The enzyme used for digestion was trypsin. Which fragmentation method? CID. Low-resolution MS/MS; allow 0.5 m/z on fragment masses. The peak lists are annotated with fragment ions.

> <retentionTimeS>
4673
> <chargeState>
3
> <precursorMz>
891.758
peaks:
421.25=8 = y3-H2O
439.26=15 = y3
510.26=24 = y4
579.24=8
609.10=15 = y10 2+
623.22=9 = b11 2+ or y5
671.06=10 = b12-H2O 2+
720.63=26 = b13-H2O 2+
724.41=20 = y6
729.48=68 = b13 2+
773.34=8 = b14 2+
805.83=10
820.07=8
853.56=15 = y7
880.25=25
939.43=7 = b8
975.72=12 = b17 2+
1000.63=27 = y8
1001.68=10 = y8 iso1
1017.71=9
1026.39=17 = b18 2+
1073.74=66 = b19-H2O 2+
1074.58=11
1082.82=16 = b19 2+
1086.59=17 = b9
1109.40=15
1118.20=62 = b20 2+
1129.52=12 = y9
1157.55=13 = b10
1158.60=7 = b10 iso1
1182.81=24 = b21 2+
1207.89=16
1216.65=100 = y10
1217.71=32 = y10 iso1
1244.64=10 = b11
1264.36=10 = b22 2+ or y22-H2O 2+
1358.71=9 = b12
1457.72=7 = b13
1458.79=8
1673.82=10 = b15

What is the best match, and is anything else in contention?
QLPELNDEFASNVSEFETLAEYK, 98%

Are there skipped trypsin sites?
The peptide contains none.

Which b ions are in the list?
b8, b9, b10, b11, b12, b13, b14, b15, b17, b18, b19, b20 and b21.